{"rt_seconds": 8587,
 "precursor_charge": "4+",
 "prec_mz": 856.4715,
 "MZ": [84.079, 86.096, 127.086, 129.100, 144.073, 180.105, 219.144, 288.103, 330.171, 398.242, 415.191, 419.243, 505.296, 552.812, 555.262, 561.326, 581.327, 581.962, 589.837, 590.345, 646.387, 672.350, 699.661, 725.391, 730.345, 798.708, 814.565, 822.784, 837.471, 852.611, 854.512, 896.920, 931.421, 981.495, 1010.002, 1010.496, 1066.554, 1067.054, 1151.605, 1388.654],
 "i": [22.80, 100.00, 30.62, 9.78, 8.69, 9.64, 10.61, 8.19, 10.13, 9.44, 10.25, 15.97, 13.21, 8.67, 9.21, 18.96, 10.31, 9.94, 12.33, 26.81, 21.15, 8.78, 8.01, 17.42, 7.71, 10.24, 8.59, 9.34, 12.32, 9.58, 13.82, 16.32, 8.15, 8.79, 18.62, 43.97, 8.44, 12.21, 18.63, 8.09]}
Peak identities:
555.262 y5
931.421 y8
981.495 y19^2
1010.002 y20^2
1066.554 y21^2
1151.605 y23^2
837.471 b10
589.837 b13^2
646.387 b14^2
581.327 b13-NH3^2
86.096 immonium L/I
1010.496 y20^2+i
1067.054 y21^2+i
Potential peptides:
* VPGGAASALIK[Carbamyl]IGIIGGIGLYAAANSLYNVEGGHR: outside chance, 15%
* [Carbamyl]-VPGGAASALIKIGIIGGIGLYAAANSLYNVEGGHR: outside chance, 10%
* something unlisted: favoured, 75%
Precursor neutral mass: 3421.857 Da

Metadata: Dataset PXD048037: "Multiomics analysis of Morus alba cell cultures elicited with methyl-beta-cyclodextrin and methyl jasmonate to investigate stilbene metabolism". The sample originates from Morus alba. Sample details: material: suspension culture cells; extract: total protein, phenol extraction, tryptic digest. The peptides come from proteins digested with trypsin. Spectra from 6550 iFunnel Q-TOF LC/MS, fragmentation method CID.